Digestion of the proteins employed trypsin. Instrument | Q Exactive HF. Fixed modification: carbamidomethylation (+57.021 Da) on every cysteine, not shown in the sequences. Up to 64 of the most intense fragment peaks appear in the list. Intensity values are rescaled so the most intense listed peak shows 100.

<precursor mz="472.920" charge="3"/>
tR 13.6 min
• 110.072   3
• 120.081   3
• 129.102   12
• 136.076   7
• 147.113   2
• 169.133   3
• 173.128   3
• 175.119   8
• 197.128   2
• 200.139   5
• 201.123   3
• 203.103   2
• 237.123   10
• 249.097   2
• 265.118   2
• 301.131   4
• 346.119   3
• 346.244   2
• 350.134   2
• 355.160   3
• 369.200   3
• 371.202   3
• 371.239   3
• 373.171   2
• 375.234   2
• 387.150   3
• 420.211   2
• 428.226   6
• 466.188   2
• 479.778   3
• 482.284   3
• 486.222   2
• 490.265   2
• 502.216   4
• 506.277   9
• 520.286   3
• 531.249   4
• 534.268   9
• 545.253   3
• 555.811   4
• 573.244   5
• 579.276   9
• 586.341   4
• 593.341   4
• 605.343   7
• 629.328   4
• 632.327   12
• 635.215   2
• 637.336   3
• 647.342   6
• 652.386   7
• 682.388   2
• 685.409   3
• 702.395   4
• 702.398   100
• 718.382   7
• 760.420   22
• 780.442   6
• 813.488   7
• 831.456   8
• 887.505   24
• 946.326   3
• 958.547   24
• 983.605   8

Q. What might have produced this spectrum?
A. ACNLAGKPVMVTR
Certainty: 0.99
Also possible: none

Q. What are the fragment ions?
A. internal-PV-CO at 169.133, internal-VT-CO at 173.128, y1 at 175.119, internal-PV at 197.128, internal-VT at 201.123, b3 at 346.119, y3 at 375.234, y9^2 at 479.778, y4 at 506.277, y11^2 at 593.341, y5 at 605.343, y6 at 702.398, y8 at 887.505, y9 at 958.547